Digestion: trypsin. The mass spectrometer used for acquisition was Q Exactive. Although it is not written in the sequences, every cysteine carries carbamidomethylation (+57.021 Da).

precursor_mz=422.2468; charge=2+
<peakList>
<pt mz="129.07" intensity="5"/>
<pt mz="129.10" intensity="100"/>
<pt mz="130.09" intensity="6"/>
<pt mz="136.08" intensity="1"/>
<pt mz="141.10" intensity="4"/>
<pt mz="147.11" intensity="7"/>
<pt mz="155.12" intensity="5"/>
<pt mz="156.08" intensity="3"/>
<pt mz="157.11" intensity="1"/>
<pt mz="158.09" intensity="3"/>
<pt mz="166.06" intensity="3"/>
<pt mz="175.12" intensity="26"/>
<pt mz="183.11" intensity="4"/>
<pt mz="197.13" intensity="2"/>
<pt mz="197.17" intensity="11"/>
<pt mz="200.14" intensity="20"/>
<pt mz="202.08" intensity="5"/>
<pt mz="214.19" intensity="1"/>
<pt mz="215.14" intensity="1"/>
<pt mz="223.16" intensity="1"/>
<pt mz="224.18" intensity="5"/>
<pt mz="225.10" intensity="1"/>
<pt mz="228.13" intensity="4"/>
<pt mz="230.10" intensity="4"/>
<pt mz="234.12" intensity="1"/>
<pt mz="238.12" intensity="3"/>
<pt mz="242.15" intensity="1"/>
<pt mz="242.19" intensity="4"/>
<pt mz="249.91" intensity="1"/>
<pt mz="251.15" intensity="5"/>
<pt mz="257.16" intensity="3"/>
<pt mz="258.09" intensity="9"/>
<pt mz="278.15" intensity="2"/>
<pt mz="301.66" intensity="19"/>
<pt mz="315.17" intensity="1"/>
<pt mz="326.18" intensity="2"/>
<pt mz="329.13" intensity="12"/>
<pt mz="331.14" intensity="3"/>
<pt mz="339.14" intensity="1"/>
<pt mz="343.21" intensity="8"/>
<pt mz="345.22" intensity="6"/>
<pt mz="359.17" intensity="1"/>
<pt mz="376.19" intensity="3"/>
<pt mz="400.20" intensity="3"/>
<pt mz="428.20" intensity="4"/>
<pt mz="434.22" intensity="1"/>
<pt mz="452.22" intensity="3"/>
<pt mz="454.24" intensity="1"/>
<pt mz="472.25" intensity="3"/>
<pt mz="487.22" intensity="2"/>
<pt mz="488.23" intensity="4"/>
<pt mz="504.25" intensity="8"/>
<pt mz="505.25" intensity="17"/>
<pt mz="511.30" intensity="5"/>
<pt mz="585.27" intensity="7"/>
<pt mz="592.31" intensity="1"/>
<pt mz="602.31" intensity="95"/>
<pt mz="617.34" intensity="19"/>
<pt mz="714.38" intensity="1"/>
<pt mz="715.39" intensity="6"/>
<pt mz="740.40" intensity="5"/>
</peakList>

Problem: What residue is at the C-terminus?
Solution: The residue is arginine (R).

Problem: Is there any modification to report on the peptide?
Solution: No modification to report.

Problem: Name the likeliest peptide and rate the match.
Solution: KIPCAVR (prob. 0.99)

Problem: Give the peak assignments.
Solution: y(5) (602.31), y(1) (175.12), y(5)²⁺ (301.66), y(4) (505.25), internal-PCA (329.13), y(6) (715.39), y(3) (345.22), b(2)-H2O (224.18), internal-PCAV (428.20), b(2) (242.19), y(4)-NH3 (488.23), y(1)-NH3 (158.09), y(2)-NH3 (257.16), internal-CAV (331.14), b(6)-H2O²⁺ (326.18), a(2) (214.19), y(1)-H2O (157.11)

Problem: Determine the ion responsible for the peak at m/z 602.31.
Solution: m/z 602.31 is identified as y(5), representing the last 5 residues (PCAVR), charge 1+.

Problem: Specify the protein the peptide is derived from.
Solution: MlrC family protein (TDE_1696, Q73M15), residues 380 to 386.